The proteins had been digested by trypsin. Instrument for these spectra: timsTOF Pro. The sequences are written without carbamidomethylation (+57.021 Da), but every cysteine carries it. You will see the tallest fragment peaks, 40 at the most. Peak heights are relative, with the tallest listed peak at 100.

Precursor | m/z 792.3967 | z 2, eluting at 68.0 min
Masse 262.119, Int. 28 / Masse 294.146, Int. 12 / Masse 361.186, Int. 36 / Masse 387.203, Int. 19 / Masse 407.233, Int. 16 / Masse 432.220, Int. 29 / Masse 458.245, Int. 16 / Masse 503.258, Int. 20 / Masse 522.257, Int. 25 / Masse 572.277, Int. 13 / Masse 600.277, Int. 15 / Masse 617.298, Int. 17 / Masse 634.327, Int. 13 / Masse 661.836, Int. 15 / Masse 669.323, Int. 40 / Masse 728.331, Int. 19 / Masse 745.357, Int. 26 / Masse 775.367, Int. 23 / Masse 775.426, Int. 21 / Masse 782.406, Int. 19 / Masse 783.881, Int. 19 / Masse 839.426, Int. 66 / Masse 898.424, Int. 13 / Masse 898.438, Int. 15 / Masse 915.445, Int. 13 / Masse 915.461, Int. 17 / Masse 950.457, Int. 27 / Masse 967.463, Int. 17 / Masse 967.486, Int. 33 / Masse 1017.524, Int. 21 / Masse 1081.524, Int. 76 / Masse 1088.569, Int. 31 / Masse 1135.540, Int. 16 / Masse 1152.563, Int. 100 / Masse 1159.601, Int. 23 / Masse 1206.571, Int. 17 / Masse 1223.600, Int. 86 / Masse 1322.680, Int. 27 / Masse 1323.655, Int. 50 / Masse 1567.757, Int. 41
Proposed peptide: FNVAANQGLFDLM(+15.99)K
Reliability: 99%
Calculated monoisotopic mass: 1582.7814 Da | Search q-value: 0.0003 | Neutral mass: 1582.779 Da
Interpreted peaks:
- 262.119: b2
- 294.146: y2
- 361.186: b3
- 407.233: y3
- 432.220: b4
- 503.258: b5
- 522.257: y4
- 600.277: b6-NH3
- 617.298: b6
- 661.836: y12++
- 669.323: y5
- 728.331: b7-NH3
- 745.357: b7
- 775.426: y7-CH4SO
- 782.406: y6
- 783.881: parent-NH3++
- 839.426: y7
- 898.438: b9-NH3
- 915.461: b9
- 950.457: y8-NH3
- 967.486: y8
- 1017.524: y9-CH4SO
- 1081.524: y9
- 1088.569: y10-CH4SO
- 1135.540: y10-NH3
- 1152.563: y10
- 1159.601: y11-CH4SO
- 1206.571: y11-NH3
- 1223.600: y11
- 1322.680: y12